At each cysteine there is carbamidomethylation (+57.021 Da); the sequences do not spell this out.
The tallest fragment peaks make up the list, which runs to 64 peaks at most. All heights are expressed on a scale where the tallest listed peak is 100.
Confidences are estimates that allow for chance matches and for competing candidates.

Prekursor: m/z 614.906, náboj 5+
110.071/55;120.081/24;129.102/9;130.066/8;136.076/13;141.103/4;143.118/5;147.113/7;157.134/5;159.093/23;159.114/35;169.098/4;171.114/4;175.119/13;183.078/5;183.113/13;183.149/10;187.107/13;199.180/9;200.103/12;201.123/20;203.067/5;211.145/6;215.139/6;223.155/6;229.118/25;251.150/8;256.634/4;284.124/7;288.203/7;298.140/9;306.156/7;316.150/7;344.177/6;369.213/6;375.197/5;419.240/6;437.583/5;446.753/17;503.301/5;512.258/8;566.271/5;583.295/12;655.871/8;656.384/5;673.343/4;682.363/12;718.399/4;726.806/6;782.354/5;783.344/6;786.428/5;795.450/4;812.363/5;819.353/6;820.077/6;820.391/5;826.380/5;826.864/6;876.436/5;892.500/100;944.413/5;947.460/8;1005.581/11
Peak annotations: 175.119 y1 +R; 375.197 y3 +AE; 512.258 y4 +H; 256.634 y4^2+; 583.295 y5 +A; 682.363 y6 +V; 795.450 y7 +I; 892.500 y8 +P; 446.753 y8^2+; 1005.581 y9 +L; 503.301 y9^2+; 655.871 y12^2+ +PAH; 437.583 y12^3+; 229.118 b2 +LD; 316.150 b3 +S; 566.271 y5-NH3; 298.140 b3-H2O; 201.123 a2; 141.103 int. PA-CO; 143.118 int. VA-CO; 159.114 int. SV-CO; 169.098 int. PA; 171.114 int. VA; 183.149 int. LP-CO; 187.107 int. SV; 200.103 int. AQ; 203.067 int. DS; 211.145 int. LP; 223.155 int. HL-CO; 251.150 int. HL; 306.156 int. PAH; 419.240 int. PAHL; 110.071 imm(H); 120.081 imm(F); 159.093 imm(W)
Call: LDSVAQWMEHFETWPAHLPIVAHAER
Probability: 90%
Other possibilities: -
Modifications: none; Share of listed intensity explained: 73%; Protein's organism: Mus musculus

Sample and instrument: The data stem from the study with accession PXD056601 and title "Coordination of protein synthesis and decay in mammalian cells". The specimen is from Mus musculus. Enzymatic digestion was performed using trypsin. Precursors were fragmented using HCD; instrument: Orbitrap Exploris 480.